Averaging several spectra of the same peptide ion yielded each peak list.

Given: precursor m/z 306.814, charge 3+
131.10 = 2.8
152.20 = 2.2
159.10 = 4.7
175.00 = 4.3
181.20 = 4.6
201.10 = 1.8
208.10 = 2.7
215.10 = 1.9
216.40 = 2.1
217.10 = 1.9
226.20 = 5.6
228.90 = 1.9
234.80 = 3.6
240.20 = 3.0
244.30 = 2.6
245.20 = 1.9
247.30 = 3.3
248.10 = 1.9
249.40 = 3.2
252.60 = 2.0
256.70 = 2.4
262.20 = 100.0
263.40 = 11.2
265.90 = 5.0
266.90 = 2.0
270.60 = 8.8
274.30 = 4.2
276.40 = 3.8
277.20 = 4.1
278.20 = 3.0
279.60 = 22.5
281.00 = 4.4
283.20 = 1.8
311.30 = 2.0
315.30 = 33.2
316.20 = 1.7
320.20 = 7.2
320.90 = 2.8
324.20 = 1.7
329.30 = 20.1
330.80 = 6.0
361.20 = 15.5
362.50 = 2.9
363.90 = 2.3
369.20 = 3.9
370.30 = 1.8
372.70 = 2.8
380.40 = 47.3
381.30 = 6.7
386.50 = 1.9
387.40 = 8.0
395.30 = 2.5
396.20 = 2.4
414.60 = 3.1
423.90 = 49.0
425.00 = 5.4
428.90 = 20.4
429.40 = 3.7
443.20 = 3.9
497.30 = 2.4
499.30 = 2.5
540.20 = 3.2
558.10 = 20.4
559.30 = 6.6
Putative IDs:
- ASSDAQPSR	0.70
Peak labels:
  262.20 y2
  279.60 y5^2+
  380.40 y7^2+
  423.90 y8^2+
  159.10 b2
  361.20 b4
  329.30 b7^2+
  270.60 y5-18^2+
  131.10 a2

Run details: The sample originates from Escherichia coli. Precursors were fragmented using CID. Fragment masses are of low resolution, good to about 0.5 m/z.